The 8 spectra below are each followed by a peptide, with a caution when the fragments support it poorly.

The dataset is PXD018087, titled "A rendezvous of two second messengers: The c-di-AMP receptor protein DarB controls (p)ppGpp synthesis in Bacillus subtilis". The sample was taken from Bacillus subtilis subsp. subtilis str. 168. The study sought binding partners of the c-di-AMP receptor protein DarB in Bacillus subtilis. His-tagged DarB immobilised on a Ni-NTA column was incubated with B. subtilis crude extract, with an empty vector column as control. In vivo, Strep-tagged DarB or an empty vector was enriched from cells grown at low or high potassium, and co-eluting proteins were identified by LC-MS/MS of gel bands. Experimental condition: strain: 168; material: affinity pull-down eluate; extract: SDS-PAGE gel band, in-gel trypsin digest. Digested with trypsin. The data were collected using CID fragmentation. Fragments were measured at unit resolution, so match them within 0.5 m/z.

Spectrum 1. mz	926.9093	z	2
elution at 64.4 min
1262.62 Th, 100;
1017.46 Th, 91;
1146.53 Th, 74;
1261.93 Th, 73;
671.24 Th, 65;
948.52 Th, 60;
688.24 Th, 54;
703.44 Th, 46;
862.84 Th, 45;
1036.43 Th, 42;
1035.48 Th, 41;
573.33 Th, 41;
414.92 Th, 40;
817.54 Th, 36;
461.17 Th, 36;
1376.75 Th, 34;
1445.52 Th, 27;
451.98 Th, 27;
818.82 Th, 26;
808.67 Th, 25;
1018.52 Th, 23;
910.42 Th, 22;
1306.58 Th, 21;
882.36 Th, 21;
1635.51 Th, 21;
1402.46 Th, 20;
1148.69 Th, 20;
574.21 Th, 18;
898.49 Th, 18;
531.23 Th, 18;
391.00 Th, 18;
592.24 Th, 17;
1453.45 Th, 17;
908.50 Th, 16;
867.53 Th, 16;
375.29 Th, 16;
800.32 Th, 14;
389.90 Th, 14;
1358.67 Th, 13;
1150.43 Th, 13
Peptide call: EN[Deamidated]YAIDEAENGDEAIAK
Confidence: 0.90
Taxon: Bacillus subtilis
Measured neutral mass: 1851.804 Da
Peak assignments:
m/z 1017.46: y(10)
m/z 1146.53: y(11)
m/z 688.24: y(13)^2+
m/z 703.44: y(7)
m/z 862.84: y(16)^2+
m/z 1036.43: b(9)
m/z 817.54: y(8)
m/z 461.17: b(4)-H2O
m/z 1445.52: y(14)
m/z 1018.52: y(10) M+1
m/z 1635.51: b(15)
m/z 531.23: y(5)
m/z 391.00: b(3)-NH3
m/z 592.24: b(5)
m/z 800.32: y(8)-NH3
m/z 1150.43: b(10)

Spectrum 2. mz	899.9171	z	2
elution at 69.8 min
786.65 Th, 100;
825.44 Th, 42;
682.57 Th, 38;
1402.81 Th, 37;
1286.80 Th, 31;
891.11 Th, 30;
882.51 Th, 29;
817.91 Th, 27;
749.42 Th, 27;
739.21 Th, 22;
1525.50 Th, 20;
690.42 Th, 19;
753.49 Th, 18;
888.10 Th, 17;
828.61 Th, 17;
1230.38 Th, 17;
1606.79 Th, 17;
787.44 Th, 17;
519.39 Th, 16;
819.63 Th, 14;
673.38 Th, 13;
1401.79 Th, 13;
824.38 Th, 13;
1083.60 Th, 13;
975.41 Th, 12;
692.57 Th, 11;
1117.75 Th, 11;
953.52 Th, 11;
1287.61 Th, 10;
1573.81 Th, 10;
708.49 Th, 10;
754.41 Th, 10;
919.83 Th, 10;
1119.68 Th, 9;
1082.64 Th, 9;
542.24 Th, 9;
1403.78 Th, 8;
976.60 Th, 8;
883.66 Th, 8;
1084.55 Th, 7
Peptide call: VQGIN[Deamidated]GFEEAAYQDTR
Confidence: 0.55
Measured neutral mass: 1797.820 Da
Peak assignments:
m/z 786.65: y(14)^2+
m/z 682.57: y(5)
m/z 1286.80: y(11)
m/z 891.11: prec-H2O^2+
m/z 753.49: y(6)
m/z 828.61: b(8)-H2O
m/z 1606.79: b(15)-H2O
m/z 519.39: y(4)
m/z 1401.79: y(12)
m/z 824.38: y(7)
m/z 975.41: b(9)
m/z 692.57: y(12)-H2O^2+
m/z 1117.75: b(11)
m/z 953.52: y(8)
m/z 1287.61: y(11) M+1
m/z 754.41: y(6) M+1
m/z 1082.64: y(9)
m/z 542.24: y(9)^2+ or a(6)
m/z 976.60: b(9) M+1

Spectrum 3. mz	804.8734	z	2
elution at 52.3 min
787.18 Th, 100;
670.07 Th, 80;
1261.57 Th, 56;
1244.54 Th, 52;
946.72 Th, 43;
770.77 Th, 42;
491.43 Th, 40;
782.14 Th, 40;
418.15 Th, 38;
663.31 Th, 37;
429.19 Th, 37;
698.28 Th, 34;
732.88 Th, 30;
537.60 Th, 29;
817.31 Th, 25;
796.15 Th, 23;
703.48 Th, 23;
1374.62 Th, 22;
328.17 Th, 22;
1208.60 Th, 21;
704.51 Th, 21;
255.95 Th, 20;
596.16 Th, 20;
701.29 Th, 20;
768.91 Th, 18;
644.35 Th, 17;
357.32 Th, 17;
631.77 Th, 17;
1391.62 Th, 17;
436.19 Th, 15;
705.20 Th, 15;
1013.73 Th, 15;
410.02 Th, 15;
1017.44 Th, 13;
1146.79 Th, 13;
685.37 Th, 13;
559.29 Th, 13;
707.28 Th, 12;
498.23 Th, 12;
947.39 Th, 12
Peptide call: YAIDEAENGDEAIAK
Confidence: 0.99
Taxon: Bacillus subtilis
Measured neutral mass: 1607.732 Da
Peak assignments:
m/z 1261.57: y(12)
m/z 1244.54: y(12)-NH3
m/z 946.72: y(9)
m/z 663.31: b(6)
m/z 817.31: y(8)
m/z 796.15: prec-H2O^2+
m/z 703.48: y(7)
m/z 1374.62: y(13)
m/z 631.77: y(12)^2+
m/z 1391.62: b(13)
m/z 1017.44: y(10)
m/z 685.37: y(7)-H2O

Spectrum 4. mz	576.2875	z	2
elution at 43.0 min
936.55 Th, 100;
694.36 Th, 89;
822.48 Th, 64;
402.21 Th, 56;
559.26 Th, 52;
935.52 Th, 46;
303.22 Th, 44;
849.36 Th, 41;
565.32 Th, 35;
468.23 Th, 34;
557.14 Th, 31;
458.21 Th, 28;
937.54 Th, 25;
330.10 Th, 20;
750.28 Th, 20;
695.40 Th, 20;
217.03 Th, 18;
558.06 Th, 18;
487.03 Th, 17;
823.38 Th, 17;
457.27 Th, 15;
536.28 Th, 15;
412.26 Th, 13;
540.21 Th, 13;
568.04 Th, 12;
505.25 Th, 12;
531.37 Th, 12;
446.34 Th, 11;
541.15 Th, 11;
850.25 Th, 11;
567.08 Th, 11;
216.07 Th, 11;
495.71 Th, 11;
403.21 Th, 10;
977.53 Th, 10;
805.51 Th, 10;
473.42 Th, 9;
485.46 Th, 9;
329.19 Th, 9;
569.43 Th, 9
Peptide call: SQ[Deamidated]LQEYVQR
Confidence: 0.95
Taxon: Bacillus subtilis
Measured neutral mass: 1150.560 Da
Peak assignments:
m/z 694.36: y(5)
m/z 822.48: y(6)
m/z 402.21: y(3)
m/z 935.52: y(7)
m/z 303.22: y(2)
m/z 849.36: b(7)
m/z 565.32: y(4)
m/z 468.23: y(7)^2+
m/z 458.21: b(4)
m/z 330.10: b(3)
m/z 750.28: b(6)
m/z 695.40: y(5) M+1
m/z 217.03: b(2)
m/z 823.38: y(6) M+1
m/z 850.25: b(7) M+1
m/z 567.08: prec-H2O^2+
m/z 403.21: y(3) M+1
m/z 977.53: b(8)

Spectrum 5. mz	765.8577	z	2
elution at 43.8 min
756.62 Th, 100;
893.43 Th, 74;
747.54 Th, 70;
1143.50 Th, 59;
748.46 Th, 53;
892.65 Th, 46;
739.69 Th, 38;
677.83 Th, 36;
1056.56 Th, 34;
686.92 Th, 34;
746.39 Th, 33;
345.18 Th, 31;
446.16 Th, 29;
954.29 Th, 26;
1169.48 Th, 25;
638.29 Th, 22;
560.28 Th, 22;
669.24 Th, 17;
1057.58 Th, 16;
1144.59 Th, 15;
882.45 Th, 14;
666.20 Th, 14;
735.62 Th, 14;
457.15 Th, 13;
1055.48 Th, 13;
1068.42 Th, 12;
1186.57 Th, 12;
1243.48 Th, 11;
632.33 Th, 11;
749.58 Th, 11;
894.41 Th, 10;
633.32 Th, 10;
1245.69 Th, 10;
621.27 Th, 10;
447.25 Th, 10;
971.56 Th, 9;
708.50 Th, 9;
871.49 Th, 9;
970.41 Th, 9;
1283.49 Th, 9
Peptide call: ASQTSYFN[Deamidated]ANTPTK
Confidence: 0.50
Other candidates: ASQTSYFNAN[Deamidated]TPTK (confidence 0.25)
Measured neutral mass: 1529.701 Da
Peak assignments (top candidate):
m/z 756.62: prec-H2O^2+
m/z 893.43: y(8)
m/z 1143.50: y(10)
m/z 1056.56: y(9)
m/z 686.92: y(12)^2+
m/z 746.39: y(7)
m/z 345.18: y(3)
m/z 446.16: y(4)
m/z 954.29: b(9)-NH3
m/z 1169.48: b(11)-NH3
m/z 638.29: b(6)
m/z 560.28: y(5)
m/z 1057.58: y(9) M+1
m/z 1144.59: y(10) M+1
m/z 457.15: b(5)-H2O
m/z 1068.42: b(10)-NH3
m/z 1186.57: b(11)
m/z 894.41: y(8) M+1
m/z 621.27: b(6)-NH3
m/z 1283.49: b(12)

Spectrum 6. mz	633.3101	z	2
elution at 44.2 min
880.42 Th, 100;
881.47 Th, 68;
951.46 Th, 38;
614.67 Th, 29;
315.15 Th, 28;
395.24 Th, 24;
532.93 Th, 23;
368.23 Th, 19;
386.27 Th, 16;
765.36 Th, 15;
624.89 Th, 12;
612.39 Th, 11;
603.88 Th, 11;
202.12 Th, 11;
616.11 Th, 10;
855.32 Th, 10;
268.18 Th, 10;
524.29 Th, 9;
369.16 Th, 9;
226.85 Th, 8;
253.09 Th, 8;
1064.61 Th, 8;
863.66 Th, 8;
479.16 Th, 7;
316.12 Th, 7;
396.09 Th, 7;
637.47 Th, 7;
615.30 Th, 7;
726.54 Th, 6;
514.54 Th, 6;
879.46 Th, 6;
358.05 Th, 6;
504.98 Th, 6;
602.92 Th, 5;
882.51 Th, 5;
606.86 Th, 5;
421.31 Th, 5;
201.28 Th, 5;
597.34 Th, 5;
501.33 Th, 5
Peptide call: SNLAN[Deamidated]QIEGYR
Confidence: 0.99
Taxon: Bacillus subtilis
Measured neutral mass: 1264.606 Da
Peak assignments:
m/z 880.42: y(7)
m/z 881.47: y(7) M+1
m/z 951.46: y(8)
m/z 315.15: b(3)
m/z 395.24: y(3)
m/z 532.93: y(9)^2+
m/z 368.23: b(4)-H2O
m/z 386.27: b(4)
m/z 765.36: y(6)
m/z 612.39: b(6)-NH3
m/z 202.12: b(2)
m/z 524.29: y(4)
m/z 1064.61: y(9)
m/z 396.09: y(3) M+1
m/z 637.47: y(5)
m/z 501.33: b(5)

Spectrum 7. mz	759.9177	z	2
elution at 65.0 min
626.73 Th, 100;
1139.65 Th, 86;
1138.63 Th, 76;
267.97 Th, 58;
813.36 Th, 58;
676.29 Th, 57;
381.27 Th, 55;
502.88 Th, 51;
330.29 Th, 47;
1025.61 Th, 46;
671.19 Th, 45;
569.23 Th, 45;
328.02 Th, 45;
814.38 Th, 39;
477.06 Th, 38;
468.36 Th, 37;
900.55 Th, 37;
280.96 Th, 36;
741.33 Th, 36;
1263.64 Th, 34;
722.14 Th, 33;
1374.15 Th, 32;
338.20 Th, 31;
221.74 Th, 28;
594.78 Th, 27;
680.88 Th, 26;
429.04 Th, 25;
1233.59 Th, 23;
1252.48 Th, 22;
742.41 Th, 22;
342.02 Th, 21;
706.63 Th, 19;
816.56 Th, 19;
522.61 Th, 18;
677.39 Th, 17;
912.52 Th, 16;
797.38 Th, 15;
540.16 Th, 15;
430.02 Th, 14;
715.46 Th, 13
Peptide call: GPIILLVHGGGGDADK
Confidence: 0.90
Taxon: Bacillus subtilis
Measured neutral mass: 1517.821 Da
Peak assignments:
m/z 1138.63: y(12)
m/z 813.36: y(9)
m/z 676.29: y(8)
m/z 381.27: b(4)
m/z 1025.61: y(11)
m/z 814.38: y(9) M+1
m/z 900.55: b(9)
m/z 1233.59: y(13)-H2O
m/z 706.63: b(7)
m/z 677.39: y(8) M+1
m/z 912.52: y(10)

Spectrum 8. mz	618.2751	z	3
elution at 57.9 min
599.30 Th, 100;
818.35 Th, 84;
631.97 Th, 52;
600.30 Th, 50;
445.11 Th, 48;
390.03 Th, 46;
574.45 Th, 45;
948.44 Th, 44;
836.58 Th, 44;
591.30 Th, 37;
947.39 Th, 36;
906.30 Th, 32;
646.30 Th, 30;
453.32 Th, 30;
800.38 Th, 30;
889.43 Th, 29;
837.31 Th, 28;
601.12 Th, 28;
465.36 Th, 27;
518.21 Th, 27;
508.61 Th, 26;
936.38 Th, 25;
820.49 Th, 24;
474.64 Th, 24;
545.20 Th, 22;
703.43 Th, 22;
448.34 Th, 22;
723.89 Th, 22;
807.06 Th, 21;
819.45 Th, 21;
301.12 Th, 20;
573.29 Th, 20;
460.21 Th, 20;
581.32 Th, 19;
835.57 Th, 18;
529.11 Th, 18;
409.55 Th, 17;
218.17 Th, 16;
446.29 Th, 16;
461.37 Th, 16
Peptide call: ENYAIDEAEN[Deamidated]GDEAIAK
Confidence: 0.98
Taxon: Bacillus subtilis
Measured neutral mass: 1851.803 Da
Peak assignments:
m/z 818.35: y(8) or b(15)^2+
m/z 631.97: y(12)^2+
m/z 574.45: y(11)^2+
m/z 591.30: b(5)
m/z 947.39: y(9)
m/z 906.30: b(8)
m/z 646.30: y(6)
m/z 465.36: y(9)-H2O^2+
m/z 518.21: b(9)^2+
m/z 474.64: y(9)^2+
m/z 703.43: y(7)
m/z 723.89: y(14)^2+
m/z 573.29: b(5)-H2O
m/z 460.21: b(4)-H2O
m/z 409.55: y(8)^2+
m/z 218.17: y(2)